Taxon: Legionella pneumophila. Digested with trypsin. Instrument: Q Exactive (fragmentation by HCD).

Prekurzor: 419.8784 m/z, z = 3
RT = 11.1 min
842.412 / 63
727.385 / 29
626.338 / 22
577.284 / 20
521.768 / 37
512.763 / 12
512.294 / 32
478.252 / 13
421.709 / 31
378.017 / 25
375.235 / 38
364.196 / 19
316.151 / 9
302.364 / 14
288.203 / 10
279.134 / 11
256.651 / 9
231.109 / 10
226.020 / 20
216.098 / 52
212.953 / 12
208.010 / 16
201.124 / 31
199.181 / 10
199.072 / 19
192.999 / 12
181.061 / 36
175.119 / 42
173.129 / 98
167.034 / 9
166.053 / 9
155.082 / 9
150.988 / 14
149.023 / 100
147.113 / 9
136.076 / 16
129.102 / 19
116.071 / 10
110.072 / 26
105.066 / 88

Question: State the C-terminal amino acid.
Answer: R = arginine.

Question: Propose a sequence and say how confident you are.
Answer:
1. SQSLDTNHSLR (confidence 99%)

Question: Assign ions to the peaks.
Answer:
imm(H) 110.072
int(SL-CO) 173.129
y(1) 175.119
b(2)-NH3 199.072
int(SL) 201.124
b(2) 216.098
y(4)++ 256.651
y(2) 288.203
int(SLD) 316.151
y(6)++ 364.196
y(3) 375.235
y(7)++ 421.709
y(8)++ 478.252
y(4) 512.294
y(9)-H2O++ 512.763
y(9)++ 521.768
y(10)-NH3++ 577.284
y(5) 626.338
y(6) 727.385
y(7) 842.412

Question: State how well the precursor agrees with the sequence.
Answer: The theoretical m/z is 419.8776, which gives an error of +1.9 ppm.